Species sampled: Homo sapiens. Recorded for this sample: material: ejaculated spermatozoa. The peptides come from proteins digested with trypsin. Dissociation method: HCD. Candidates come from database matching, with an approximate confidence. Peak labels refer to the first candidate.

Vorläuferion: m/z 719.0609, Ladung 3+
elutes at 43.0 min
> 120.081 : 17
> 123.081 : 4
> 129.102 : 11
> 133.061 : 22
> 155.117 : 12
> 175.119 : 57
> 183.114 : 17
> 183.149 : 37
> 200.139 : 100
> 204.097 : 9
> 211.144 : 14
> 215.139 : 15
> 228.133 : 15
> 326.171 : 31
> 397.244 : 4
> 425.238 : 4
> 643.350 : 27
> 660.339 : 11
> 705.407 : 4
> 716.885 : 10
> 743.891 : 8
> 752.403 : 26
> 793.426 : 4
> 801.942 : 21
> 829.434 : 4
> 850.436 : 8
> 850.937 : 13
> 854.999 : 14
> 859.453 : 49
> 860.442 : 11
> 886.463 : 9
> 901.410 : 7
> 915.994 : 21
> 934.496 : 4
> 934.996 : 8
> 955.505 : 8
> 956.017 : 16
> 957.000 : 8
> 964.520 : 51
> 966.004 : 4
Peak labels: y1 at 175.119 | y10²⁺ at 660.339 | y11²⁺ at 716.885 | y12²⁺ at 752.403 | y13²⁺ at 801.942 | y14²⁺ at 859.453 | y15²⁺ at 915.994 | y16²⁺ at 964.520 | y16³⁺ at 643.350 | b2 at 228.133 | y12-NH3²⁺ at 743.891 | y13-NH3²⁺ at 793.426 | y14-NH3²⁺ at 850.937 | y16-H2O²⁺ at 955.505 | y16-NH3²⁺ at 956.017 | a2 at 200.139 | int LP-CO at 183.149 | int LP at 211.144 | int LT at 215.139 | int PLD at 326.171 | int PLDV at 425.238
Top candidate: NLPLDVAIEC[Carbamidomethyl]LTLRESRR, 0.90
Molecular formula: C91H159N29O29S | Mass error: +1.4 ppm | Cleavages seen: 8 of 17 | From protein: Tektin-2 (TEKT2, Q9UIF3) | Taxon: Homo sapiens | Measured neutral mass: 2154.161 Da | Stretches of unproven order: N1-L2, E9-R17